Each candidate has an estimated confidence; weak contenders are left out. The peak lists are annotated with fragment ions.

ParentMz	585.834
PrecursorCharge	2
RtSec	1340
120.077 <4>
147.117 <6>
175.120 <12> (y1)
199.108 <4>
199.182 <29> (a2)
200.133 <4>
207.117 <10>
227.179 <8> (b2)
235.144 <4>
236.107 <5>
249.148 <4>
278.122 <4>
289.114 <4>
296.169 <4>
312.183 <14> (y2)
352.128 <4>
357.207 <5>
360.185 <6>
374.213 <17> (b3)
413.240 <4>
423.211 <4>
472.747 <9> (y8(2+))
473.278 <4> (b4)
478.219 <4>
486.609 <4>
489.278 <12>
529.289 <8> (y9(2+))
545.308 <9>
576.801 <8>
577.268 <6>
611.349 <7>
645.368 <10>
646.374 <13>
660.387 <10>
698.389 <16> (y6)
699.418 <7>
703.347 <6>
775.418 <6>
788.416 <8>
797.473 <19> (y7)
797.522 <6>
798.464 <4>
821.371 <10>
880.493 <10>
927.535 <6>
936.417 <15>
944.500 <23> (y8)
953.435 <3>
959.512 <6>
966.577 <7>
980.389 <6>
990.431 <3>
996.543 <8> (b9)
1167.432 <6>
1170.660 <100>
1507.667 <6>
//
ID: IIM(+15.99)VSSIVHR
Probability: 99%
Modified residues: oxidation on M3 | Intensity explained: 31% | Backbone bonds with an ion: 6 of 9 | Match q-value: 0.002 | Source protein: Oxidoreductase, short chain dehydrogenase/reductase family protein (X801_05569, A0A1S8WW40) | Position in protein: 182-191 | Precursor neutral mass: 1169.653 Da | Order taken from the database: S5-V8

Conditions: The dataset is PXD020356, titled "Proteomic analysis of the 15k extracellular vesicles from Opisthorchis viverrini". Organism of origin: Opisthorchis viverrini. Sample details: material: extracellular vesicles pelleting at 15,000 g (microvesicles); extract: EV cargo (luminal) proteins. Digestion protease: trypsin. Measurements were performed with TripleTOF 6600 as the instrument.